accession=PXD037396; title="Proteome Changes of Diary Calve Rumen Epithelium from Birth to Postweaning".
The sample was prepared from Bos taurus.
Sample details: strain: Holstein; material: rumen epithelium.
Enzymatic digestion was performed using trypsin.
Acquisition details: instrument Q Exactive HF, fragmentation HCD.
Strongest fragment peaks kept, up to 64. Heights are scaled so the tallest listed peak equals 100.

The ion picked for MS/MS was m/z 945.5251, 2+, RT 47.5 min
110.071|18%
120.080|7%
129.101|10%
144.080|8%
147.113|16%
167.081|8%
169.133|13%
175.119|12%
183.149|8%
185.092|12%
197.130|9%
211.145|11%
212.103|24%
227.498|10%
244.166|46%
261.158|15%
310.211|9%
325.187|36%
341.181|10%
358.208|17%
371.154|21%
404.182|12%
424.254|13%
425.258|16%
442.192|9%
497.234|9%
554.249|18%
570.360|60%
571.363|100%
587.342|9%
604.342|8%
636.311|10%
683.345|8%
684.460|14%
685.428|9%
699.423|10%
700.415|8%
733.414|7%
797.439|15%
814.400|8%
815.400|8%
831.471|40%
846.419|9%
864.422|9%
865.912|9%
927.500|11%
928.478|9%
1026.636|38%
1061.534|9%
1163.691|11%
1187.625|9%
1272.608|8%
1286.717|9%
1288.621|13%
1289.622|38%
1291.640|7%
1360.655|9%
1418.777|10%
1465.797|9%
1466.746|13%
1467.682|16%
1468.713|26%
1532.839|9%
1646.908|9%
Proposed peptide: IDPVSNTHPLLVFVNPK, almost certain, 99%
Elemental formula: C88H140N22O24
Calculated mass: 1889.0411 Da
Share of listed intensity explained: 30%
Cleavages seen: 9 of 16
Taxon: Bos taurus
Observed mass: 1889.036 Da
Residues whose order the peaks leave open: I1-D2, P3-V4, S5-T7, P9-L11, F13-V14
What each peak is:
110.071|18% (imm(H))
120.080|7% (imm(F))
129.101|10% (y1-H2O)
144.080|8% (none)
147.113|16% (y1)
167.081|8% (none)
169.133|13% (none)
175.119|12% (none)
183.149|8% (none)
185.092|12% (none)
197.130|9% (none)
211.145|11% (none)
212.103|24% (none)
227.498|10% (none)
244.166|46% (y2)
261.158|15% (none)
310.211|9% (none)
325.187|36% (none)
341.181|10% (y3-NH3)
358.208|17% (y3)
371.154|21% (none)
404.182|12% (none)
424.254|13% (none)
425.258|16% (none)
442.192|9% (none)
497.234|9% (none)
554.249|18% (none)
570.360|60% (none)
571.363|100% (none)
587.342|9% (none)
604.342|8% (y5)
636.311|10% (int(PVSNTH))
683.345|8% (none)
684.460|14% (none)
685.428|9% (none)
699.423|10% (none)
700.415|8% (none)
733.414|7% (y13²⁺)
797.439|15% (none)
814.400|8% (none)
815.400|8% (none)
831.471|40% (y15²⁺)
846.419|9% (b8-H2O)
864.422|9% (b8)
865.912|9% (none)
927.500|11% (none)
928.478|9% (none)
1026.636|38% (y9)
1061.534|9% (none)
1163.691|11% (y10)
1187.625|9% (b11)
1272.608|8% (none)
1286.717|9% (b12)
1288.621|13% (none)
1289.622|38% (none)
1291.640|7% (none)
1360.655|9% (none)
1418.777|10% (none)
1465.797|9% (y13)
1466.746|13% (none)
1467.682|16% (none)
1468.713|26% (none)
1532.839|9% (b14)
1646.908|9% (b15)